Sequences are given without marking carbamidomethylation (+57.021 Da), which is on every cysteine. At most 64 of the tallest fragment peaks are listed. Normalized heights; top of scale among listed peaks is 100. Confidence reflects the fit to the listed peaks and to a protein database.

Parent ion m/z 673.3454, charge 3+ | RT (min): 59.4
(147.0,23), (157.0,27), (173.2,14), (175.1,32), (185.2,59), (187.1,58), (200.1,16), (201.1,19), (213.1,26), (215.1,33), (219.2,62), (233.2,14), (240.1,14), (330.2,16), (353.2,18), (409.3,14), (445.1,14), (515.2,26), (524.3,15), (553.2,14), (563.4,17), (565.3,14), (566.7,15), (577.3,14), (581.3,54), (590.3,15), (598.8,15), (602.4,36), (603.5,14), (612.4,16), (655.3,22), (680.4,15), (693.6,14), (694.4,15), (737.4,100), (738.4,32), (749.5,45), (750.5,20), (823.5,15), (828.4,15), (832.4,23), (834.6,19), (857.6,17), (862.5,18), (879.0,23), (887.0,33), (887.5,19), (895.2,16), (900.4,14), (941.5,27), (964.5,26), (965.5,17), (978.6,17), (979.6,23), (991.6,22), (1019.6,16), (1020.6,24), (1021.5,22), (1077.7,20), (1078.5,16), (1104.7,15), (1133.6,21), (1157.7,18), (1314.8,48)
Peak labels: y1 at 175.1, y3 at 409.3, y4 at 524.3, y5 at 581.3, y6 at 680.4, y7 at 737.4, y9 at 964.5, y10 at 1077.7, b2 at 215.1, b8 at 828.4, b9 at 941.5, a2 at 187.1, y7 M+1 at 738.4, y9 M+1 at 965.5, y10 M+1 at 1078.5
Shortlist:
* DVVDDVNALLNLGVGDAYR (99%)
Matched intensity: 31%; Bond coverage: 10 of 18; Source protein: Zinc-ribbon domain-containing protein (Nmar_1188, A9A5S9)

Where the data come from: Organism of origin: Nitrosopumilus maritimus SCM1. Sample details: strain: SCM1; material: whole cells; medium: trace metal clean medium with 1 mM ammonia. The protease used was trypsin. The experiment used Orbitrap Fusion as its mass spectrometer. The fragment scans are low resolution (about ±0.5 m/z).